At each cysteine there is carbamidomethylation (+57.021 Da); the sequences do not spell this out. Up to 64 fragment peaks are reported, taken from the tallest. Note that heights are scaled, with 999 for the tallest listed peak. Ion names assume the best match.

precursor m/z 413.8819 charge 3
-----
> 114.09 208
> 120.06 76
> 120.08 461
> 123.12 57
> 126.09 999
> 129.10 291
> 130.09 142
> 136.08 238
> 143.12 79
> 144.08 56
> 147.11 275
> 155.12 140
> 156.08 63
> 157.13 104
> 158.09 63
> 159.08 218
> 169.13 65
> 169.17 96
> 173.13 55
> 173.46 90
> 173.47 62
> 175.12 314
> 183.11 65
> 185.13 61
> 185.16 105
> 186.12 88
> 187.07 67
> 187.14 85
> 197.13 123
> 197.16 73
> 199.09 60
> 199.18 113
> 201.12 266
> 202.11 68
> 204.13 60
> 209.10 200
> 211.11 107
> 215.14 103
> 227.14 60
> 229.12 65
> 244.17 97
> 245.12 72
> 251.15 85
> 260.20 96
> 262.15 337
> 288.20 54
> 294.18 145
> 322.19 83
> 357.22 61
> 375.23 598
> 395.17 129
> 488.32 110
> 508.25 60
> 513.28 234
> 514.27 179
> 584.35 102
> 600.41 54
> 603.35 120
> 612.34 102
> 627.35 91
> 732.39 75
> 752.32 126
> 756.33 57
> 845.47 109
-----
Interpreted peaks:
  158.09 y1-NH3
  159.08 a2
  175.12 y1
  187.07 b2
  245.12 y2-NH3
  262.15 y2
  322.19 int AHL
  357.22 y3-H2O
  375.23 y3
  395.17 b4
  488.32 y4
  508.25 b5
  603.35 y5
  732.39 y6
  752.32 b7
  845.47 y7
Best candidate: DAAHLEDILSR (near certain)
Bonds covered: 8 of 10; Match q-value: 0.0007; Neutral mass: 1238.624 Da; Residues whose order the peaks leave open: D1-A2, A3-H4

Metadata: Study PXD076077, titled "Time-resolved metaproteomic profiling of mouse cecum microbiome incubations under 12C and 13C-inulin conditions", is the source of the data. Enzymatic digestion was performed using trypsin. Peptides were fragmented with HCD and the spectra were recorded on Orbitrap Fusion.